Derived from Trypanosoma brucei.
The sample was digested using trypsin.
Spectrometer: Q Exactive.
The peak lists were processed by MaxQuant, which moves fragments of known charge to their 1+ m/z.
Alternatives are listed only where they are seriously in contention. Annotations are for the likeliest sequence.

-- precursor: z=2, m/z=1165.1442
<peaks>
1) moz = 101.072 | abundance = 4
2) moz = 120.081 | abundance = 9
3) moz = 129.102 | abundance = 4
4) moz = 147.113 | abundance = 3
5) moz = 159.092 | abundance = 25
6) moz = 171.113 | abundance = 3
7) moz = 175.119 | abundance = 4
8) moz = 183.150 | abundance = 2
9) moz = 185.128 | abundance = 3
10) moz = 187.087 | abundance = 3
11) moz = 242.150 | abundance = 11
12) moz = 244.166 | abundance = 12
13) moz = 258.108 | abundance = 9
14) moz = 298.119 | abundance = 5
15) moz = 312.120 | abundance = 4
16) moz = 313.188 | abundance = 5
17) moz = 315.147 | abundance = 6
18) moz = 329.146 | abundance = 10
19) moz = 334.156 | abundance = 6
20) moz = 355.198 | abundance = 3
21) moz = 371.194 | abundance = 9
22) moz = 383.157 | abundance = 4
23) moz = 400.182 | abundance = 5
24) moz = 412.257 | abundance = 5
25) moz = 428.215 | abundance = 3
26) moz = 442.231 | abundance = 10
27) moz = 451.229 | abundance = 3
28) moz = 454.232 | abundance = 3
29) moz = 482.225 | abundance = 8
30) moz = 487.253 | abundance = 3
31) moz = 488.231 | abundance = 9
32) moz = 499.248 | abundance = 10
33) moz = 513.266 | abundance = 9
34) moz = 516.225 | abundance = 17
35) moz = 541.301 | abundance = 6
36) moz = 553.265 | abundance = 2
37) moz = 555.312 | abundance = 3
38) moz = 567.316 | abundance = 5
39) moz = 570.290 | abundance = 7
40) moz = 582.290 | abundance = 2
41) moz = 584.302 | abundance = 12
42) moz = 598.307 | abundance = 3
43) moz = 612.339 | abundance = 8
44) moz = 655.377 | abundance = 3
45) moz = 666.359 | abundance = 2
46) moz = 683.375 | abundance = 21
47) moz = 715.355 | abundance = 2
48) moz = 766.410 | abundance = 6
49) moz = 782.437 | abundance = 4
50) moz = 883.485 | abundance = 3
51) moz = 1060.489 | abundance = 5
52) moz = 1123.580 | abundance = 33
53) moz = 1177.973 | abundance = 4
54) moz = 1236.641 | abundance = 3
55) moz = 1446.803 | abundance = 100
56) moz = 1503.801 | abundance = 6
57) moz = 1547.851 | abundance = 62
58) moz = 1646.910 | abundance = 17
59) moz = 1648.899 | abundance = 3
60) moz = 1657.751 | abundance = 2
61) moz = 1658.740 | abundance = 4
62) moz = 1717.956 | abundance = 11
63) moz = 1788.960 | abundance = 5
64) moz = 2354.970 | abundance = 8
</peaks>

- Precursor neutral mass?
  2328.274 Da = 2 × (m/z − 1.00728).

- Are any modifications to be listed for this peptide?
  Negative.

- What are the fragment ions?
  101.072 Q immonium, 120.081 F immonium, 171.113 b2, 175.119 y1, 185.128 int AI, 242.150 int IQ, 258.108 int QE, 313.188 int AIQ, 329.146 int QEA, 371.194 int IQE, 400.182 int QEAA, 412.257 b4, 442.231 int AIQE, 451.229 y3, 541.301 b5, 612.339 b6, 655.377 a7, 666.359 b7-NH3, 683.375 b7, 782.437 b8, 883.485 b9, 1123.580 y9, 1236.641 y10, 1446.803 y12, 1547.851 y13, 1646.910 y14, 1717.956 y15, 1788.960 y16

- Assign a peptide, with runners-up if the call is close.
  VAIQEAAVTPLLPVLAYEFER - 0.99